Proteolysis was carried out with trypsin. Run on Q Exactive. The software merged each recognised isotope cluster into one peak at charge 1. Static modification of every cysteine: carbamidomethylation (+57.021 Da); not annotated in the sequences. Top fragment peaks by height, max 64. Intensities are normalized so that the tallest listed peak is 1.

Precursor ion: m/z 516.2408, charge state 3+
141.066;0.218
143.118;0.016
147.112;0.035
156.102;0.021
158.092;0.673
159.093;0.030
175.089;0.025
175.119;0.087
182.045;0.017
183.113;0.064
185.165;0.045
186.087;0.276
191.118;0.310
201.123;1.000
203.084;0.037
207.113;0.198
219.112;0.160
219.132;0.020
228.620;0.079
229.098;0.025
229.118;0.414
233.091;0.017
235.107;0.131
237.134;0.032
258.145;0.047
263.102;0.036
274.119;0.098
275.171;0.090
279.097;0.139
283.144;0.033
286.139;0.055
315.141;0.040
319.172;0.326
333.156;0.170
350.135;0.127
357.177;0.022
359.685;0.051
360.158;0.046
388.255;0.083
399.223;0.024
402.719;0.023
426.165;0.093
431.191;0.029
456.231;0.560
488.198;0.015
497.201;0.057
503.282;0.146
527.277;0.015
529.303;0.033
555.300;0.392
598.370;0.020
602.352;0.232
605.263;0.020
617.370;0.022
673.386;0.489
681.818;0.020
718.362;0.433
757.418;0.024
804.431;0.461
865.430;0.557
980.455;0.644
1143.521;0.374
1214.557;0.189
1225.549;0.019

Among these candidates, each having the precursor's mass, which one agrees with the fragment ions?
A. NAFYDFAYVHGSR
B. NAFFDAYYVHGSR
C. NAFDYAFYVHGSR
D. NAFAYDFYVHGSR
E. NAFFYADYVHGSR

NAFAYDFYVHGSR (D). Matched b and y ions: 10 for A, 10 for B, 11 for C, 13 for D and 10 for E.

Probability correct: 99%
Assigned peaks:
175.12	y_1
319.17	y_3
456.23	y_4
228.62	y_4^2
555.30	y_5
718.36	y_6
359.69	y_6^2
865.43	y_7
980.46	y_8
1143.52	y_9
1214.56	y_10
186.09	b_2
333.16	b_3
315.14	b_3-H2O
158.09	a_2
191.12	internal AF-CO
207.11	internal AY-CO
219.11	internal AF
235.11	internal AY
237.13	internal VH
263.10	internal DF
279.10	internal YD
350.14	internal AYD
426.17	internal YDF
497.20	internal FAYD